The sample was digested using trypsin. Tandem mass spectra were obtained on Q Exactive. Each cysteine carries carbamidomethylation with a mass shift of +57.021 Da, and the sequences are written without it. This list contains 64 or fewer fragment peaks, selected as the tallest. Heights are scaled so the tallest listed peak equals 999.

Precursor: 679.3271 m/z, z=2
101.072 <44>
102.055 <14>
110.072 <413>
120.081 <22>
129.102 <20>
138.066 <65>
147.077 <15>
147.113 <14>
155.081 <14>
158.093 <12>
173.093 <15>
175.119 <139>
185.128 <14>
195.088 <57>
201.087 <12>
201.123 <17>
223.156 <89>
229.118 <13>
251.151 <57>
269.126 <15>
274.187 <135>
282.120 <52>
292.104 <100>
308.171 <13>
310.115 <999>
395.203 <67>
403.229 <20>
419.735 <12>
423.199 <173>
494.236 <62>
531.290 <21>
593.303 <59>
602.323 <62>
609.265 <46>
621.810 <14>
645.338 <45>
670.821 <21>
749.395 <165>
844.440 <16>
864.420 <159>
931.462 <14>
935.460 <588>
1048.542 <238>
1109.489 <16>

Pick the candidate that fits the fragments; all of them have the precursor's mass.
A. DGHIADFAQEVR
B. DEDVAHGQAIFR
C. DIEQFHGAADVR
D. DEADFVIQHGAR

A, namely DGHIADFAQEVR.

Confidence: 0.99
Marked peaks: 101.072: imm(Q), 102.055: imm(E), 110.072: imm(H), 120.081: imm(F), 158.093: y1-NH3, 175.119: y1, 185.128: int. IA, 195.088: int. GH, 201.123: int. EV-CO, 223.156: int. HI-CO, 229.118: int. EV, 251.151: int. HI, 274.187: y2, 282.120: a3, 292.104: b3-H2O, 308.171: int. GHI, 310.115: b3, 395.203: a4, 403.229: y3, 423.199: b4, 494.236: b5, 531.290: y4, 593.303: y10^2+, 602.323: y5, 609.265: b6, 621.810: y11^2+, 670.821: prec-NH3^2+, 749.395: y6, 864.420: y7, 935.460: y8, 1048.542: y9